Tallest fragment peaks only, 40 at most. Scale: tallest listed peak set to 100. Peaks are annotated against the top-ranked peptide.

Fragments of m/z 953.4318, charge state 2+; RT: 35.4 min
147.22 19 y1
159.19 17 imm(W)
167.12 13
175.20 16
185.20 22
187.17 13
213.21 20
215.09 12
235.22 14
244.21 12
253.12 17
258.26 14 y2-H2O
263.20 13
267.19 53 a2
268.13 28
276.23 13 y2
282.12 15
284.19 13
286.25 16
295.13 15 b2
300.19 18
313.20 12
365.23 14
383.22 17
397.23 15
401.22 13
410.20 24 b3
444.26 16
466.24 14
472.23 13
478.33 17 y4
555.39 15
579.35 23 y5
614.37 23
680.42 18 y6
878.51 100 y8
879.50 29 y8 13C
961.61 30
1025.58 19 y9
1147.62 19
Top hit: FFDPSTWM[+15.9949]PTTTTTEK
Confidence: confident, 99%
Modifications: oxidation on M8 | Chemical formula: C86H124N18O29S | Precursor mass error: -0.6 ppm | Matched intensity: 45% | Bond coverage: 9 of 15 | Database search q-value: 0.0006 | Species: Apis mellifera | Neutral mass: 1904.849 Da | Order not fixed by the main ion series: P4-W7, P9-T10

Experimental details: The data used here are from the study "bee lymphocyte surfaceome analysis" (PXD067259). Taxonomy: Apis mellifera. Experimental condition: material: hemocytes; extract: cell-surface tryptic shaving peptides. Protein digestion was performed with trypsin. Fragmentation by HCD; spectra measured on Orbitrap Exploris 240. Fragment tolerance: 0.5 m/z.